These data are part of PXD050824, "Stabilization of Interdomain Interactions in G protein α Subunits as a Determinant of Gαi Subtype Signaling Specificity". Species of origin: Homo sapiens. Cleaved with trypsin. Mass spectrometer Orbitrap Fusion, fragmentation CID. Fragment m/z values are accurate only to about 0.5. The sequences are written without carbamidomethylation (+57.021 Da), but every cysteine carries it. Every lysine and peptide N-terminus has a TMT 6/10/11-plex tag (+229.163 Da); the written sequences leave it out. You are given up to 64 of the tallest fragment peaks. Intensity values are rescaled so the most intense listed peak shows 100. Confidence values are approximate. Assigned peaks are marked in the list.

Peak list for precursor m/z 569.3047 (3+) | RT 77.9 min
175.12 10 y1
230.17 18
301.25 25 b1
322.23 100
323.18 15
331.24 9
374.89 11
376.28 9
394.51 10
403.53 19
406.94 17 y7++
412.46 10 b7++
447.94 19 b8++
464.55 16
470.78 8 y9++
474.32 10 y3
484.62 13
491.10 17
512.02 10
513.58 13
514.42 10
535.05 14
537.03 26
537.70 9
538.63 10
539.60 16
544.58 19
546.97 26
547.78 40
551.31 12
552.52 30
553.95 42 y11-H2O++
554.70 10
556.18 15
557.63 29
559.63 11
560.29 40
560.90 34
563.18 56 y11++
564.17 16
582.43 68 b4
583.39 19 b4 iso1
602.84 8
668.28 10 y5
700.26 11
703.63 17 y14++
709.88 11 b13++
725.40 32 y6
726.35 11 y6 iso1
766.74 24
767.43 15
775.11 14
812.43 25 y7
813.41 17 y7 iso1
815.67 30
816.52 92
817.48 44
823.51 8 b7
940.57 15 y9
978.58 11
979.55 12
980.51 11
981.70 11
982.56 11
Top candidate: APPSPSGASGGHWLR (near certain)
PTMs: only the fixed ones | Chemical formula: C73[13C]4H117N22[15N]O21 | Calculated mass: 1704.8899 Da | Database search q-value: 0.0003 | Source protein: Inositol 1,4,5-trisphosphate receptor-interacting protein-like 2 (ITPRIPL2, Q3MIP1) | Protein positions: 213-227 | Species: Homo sapiens | Stretches of unproven order: P2-S4, P5-S6, G11-H12